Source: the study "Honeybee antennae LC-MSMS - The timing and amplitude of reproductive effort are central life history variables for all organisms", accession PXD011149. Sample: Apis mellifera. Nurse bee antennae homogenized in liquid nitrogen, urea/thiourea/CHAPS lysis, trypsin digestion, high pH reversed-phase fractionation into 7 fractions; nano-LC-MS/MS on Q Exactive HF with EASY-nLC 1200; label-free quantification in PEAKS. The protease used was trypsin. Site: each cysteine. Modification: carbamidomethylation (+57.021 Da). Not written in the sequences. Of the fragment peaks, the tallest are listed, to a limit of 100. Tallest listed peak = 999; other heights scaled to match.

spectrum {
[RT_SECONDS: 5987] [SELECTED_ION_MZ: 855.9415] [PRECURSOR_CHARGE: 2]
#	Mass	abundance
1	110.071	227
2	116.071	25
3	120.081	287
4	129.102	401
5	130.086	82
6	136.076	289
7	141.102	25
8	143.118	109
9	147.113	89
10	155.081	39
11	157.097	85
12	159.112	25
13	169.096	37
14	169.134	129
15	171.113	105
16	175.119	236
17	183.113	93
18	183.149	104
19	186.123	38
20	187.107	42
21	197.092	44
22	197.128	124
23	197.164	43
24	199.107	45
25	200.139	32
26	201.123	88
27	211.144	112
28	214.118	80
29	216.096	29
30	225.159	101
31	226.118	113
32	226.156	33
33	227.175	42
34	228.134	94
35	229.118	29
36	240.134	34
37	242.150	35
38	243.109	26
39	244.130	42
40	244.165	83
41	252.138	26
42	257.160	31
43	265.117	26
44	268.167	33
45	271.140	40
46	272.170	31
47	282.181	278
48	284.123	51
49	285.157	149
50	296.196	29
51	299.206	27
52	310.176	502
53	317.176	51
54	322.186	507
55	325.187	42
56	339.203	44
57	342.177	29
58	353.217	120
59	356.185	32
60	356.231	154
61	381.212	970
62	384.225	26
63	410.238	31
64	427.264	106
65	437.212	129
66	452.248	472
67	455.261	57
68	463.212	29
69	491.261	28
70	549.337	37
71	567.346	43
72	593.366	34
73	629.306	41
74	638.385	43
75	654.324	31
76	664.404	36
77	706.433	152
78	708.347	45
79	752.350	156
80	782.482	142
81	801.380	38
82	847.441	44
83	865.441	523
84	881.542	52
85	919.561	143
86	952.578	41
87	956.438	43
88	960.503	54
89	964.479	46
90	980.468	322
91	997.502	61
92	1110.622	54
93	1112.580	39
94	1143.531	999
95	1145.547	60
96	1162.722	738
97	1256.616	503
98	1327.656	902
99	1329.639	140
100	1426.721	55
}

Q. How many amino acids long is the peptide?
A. The peptide has 16 residues.

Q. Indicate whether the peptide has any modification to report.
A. None to report.

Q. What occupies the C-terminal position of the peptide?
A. That is arginine (R).

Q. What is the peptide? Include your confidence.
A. GLGGVAIYDLSLDDFR
Confidence in the match: very high, 99%

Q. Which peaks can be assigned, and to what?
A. 175.119: y1; 322.186: y2; 437.212: y3; 752.350: y6; 865.441: y7; 980.468: y8; 1143.531: y9; 1256.616: y10; 1327.656: y11; 1426.721: y12; 171.113: b2; 228.134: b3; 285.157: b4; 384.225: b5; 455.261: b6; 143.118: a2; 200.139: a3; 257.160: a4; 356.231: a5; 427.264: a6; 129.102: internal-GV-CO; 157.097: internal-GV; 183.113: internal-LS-H2O; 201.123: internal-LS; 214.118: internal-GGV; 229.118: internal-DL; 120.081: imm F; 136.076: imm Y

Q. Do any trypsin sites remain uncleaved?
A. Count: 0.